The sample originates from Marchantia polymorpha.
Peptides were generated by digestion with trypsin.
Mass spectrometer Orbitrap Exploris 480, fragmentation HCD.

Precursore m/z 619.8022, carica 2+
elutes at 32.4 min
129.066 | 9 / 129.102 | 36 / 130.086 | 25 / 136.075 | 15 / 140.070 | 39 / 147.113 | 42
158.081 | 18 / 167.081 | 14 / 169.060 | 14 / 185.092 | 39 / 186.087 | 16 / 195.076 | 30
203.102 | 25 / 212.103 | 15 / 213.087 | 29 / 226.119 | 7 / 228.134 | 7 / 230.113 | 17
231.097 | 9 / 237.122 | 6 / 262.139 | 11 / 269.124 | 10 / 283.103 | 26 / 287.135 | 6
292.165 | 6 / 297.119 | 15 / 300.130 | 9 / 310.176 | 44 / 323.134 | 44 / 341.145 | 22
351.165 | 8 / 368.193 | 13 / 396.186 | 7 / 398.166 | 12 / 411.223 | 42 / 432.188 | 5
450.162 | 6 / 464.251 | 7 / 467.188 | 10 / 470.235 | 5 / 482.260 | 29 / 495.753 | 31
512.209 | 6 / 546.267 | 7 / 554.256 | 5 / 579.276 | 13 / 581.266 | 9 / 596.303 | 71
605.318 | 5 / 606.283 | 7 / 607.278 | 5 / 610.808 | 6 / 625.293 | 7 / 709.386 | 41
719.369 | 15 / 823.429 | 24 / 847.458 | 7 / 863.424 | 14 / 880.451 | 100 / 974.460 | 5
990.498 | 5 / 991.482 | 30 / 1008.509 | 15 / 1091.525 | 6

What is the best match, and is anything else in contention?
1. ETQGNINATYK (secure)

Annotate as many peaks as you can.
y1-H2O at 129.102, y1-NH3 at 130.086, Y immonium at 136.075, y1 at 147.113, QG internal at 186.087, a2 at 203.102, TQ-H2O internal at 212.103, b2-H2O at 213.087, NI internal at 228.134, TQ internal at 230.113, b2 at 231.097, TQG-H2O internal at 269.124, TQG internal at 287.135, y2-H2O at 292.165, QGN internal at 300.130, y2 at 310.176, b3-H2O at 341.145, b4-H2O at 398.166, y3 at 411.223, y4-H2O at 464.251, y4 at 482.260, y9-H2O++ at 495.753, b5-H2O at 512.209, y5-NH3 at 579.276, y5 at 596.303, b6-H2O at 625.293, y6 at 709.386, y7 at 823.429, y8-NH3 at 863.424, y8 at 880.451, y9-H2O at 990.498, y9-NH3 at 991.482, y9 at 1008.509